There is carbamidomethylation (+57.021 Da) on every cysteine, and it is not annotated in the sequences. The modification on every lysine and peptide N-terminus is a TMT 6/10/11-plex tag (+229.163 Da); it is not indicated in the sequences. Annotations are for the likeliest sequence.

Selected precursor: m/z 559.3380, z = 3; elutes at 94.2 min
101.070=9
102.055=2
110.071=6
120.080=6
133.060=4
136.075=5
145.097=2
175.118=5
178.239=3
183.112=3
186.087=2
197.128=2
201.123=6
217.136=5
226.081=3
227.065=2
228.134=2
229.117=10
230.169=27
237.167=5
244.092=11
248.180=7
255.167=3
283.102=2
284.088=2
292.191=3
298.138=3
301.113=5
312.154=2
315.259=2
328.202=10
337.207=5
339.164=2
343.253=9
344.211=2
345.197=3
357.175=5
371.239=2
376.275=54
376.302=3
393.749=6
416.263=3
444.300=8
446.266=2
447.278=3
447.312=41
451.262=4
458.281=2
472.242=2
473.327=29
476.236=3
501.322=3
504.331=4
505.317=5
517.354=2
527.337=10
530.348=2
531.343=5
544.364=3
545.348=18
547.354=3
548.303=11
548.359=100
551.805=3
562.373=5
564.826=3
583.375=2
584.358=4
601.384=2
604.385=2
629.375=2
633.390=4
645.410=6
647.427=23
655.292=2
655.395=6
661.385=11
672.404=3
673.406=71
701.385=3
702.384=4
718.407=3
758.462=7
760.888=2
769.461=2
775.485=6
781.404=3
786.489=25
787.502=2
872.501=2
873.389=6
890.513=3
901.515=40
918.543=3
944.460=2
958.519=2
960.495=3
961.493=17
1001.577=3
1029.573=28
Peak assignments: 376.275 (y(1) +K), 447.312 (y(2) +A), 548.359 (y(3) +T), 647.427 (y(4) +V), 775.485 (y(5) +Q), 890.513 (y(6) +D), 343.253 (b(1) +I), 444.300 (b(2) +T), 545.348 (b(3) +T), 673.406 (b(4) +Q), 786.489 (b(5) +L), 901.515 (b(6) +D), 1029.573 (b(7) +Q), 530.348 (y(3)-H2O), 758.462 (y(5)-NH3), 872.501 (y(6)-H2O), 527.337 (b(3)-H2O), 655.395 (b(4)-H2O), 769.461 (b(5)-NH3), 315.259 (a(1)), 517.354 (a(3)), 645.410 (a(4)), 1001.577 (a(7)), 183.112 (internal VT-H2O), 201.123 (internal VT), 228.134 (internal QV), 229.117 (internal LD), 244.092 (internal DQ), 357.175 (internal QLD), 101.070 (imm. Q), 230.169 (tag ion)
Best candidate: ITTQLDQVTAK 0.99
Modified residues: only the fixed ones | Chemical formula: C68[13C]8H132N16[15N]2O23 | Monoisotopic mass: 1674.9922 Da | Precursor mass error: -0.0 ppm | Intensity explained: 65% | Backbone bonds with an ion: 10 of 10 | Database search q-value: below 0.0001 | From protein: Early endosome antigen 1 (EEA1, A0ABI7XHW7) | Protein positions: 693-703 | Species: Felis catus | Stretches of unproven order: none
Probable second peptide in the scan: NFGIGQDIQPK, 3+, precursor 558.99. Ions: 473.327 (y(2)), 548.303 (b(3)), 601.384 (y(3)), 661.385 (b(4)), 718.407 (b(5)), 961.493 (b(7))

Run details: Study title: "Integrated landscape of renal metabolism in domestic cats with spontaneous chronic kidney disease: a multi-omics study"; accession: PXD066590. Sample: Felis catus. The enzyme used for digestion was trypsin. Instrument | Orbitrap Fusion Lumos.